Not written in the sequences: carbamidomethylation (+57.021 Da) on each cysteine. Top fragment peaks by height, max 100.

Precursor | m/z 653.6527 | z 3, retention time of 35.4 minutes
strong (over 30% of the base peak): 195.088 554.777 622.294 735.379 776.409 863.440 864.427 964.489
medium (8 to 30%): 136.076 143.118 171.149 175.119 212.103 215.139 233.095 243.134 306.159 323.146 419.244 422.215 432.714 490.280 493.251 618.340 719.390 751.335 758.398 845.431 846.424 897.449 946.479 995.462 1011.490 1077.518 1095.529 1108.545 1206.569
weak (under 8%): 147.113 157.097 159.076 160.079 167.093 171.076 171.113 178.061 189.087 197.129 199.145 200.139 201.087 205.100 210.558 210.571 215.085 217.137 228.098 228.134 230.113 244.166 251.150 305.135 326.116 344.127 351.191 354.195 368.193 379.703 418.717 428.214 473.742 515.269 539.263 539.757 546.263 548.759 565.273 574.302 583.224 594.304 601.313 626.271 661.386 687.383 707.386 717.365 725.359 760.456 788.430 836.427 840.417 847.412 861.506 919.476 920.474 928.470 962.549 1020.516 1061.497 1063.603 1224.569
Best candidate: GHQVAEIEMTSGTQAIMR (confidence 0.99)
Monoisotopic mass: 1957.9350 Da | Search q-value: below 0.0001 | Source protein: Glutathione hydrolase proenzyme (ggt, Q0KCN2) | Protein positions: 584-601 | Measured neutral mass: 1957.936 Da | Order not shown by the fragments: G1-H2
Interpreted peaks: {"internal VA-CO": 143.118, "internal GT": 159.076, "a2": 167.093, "internal TS-H2O": 171.076, "internal VA": 171.113, "y1": 175.119, "internal TS": 189.087, "b2": 195.088, "internal QV-CO": 200.139, "internal AE": 201.087, "internal MT-CO": 205.100, "internal TQ-H2O": 212.103, "internal MT-H2O": 215.085, "internal EI-CO": 215.139, "internal QV": 228.134, "internal TQ": 230.113, "internal MT": 233.095, "internal EI": 243.134, "b3-H2O": 305.135, "y2": 306.159, "b3": 323.146, "y6-H2O^2+": 351.191, "b7^2+": 368.193, "y7-H2O^2+": 379.703, "y3": 419.244, "b4": 422.215, "internal QVAE": 428.214, "b8^2+": 432.714, "y9-H2O^2+": 473.742, "y4": 490.280, "b5": 493.251, "y10-H2O^2+": 539.263, "b10-H2O^2+": 539.757, "b10^2+": 548.759, "a6": 594.304, "y5-NH3": 601.313, "y5": 618.340, "b6": 622.294, "a7": 707.386, "b7-H2O": 717.365, "y6": 719.390, "b7": 735.379, "y7-H2O": 758.398, "y7": 776.409, "a8": 836.427, "y8-H2O": 845.431, "y8": 863.440, "b8": 864.427, "y9-H2O": 946.479, "y9": 964.489, "b9": 995.462, "y10-H2O": 1077.518, "y10": 1095.529, "y11-H2O": 1206.569, "y11": 1224.569}

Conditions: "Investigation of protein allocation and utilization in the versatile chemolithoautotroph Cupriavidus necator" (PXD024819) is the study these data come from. This sample is of Cupriavidus necator H16 origin. The sample: strain: H16 (DSM 428); genome: GCA_000009285.2; material: whole cells; setting: chemostat steady state; medium: minimal medium, ammonium limitation (fructose carbon source); dilution rate: 0.20 per hour. Protease used: trypsin. Instrument: Q Exactive HF (fragmentation by HCD).